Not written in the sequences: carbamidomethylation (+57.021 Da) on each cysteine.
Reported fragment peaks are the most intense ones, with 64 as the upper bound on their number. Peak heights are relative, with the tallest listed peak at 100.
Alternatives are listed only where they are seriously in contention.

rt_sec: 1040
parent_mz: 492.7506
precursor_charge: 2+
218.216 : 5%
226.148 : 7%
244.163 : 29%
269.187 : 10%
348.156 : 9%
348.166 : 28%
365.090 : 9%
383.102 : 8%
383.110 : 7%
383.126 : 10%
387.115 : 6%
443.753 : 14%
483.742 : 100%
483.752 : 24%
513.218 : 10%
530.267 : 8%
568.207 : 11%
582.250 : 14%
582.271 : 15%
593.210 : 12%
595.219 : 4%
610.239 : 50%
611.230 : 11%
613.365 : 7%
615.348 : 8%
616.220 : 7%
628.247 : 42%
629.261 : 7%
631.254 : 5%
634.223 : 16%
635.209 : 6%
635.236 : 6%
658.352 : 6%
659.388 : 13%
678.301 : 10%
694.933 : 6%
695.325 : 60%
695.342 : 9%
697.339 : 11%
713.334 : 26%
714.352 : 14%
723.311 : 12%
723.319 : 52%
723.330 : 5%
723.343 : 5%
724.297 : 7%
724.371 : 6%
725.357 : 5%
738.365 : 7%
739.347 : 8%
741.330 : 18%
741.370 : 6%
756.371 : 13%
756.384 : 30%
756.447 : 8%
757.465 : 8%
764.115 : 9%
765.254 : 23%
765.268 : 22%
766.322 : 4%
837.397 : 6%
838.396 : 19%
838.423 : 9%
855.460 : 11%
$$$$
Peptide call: EVY[Phospho]RIPK
Estimated confidence: probable, 95%
Modifications: phosphorylation on Y3 | Chemical formula: C42H70N11O14P | Theoretical neutral mass: 983.4841 Da | Backbone bonds with an ion: 5 of 6 | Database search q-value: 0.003 | Protein: Histone-lysine N-methyltransferase SETD2 (SETD2, Q9BYW2) | Order not fixed by the main ion series: Y3-R4
What each peak is: y2 = 244.16 | y5 = 756.38 | y6 = 855.46 | b4 = 628.25 | b5 = 741.33 | b6 = 838.40 | y5-17 = 739.35 | y6-17 = 838.42 | b4-18 = 610.24 | b4-17 = 611.23 | b5-18 = 723.32 | b5-17 = 724.30 | a5 = 713.33 | p-98(2+) = 443.75 | p-18(2+) = 483.74

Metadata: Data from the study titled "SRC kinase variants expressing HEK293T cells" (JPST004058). Source species: Homo sapiens. Conditions of this sample: strain: HEK293T; material: cell lysate; extract: TiO2 phosphopeptide enrichment. Digestion protease: trypsin.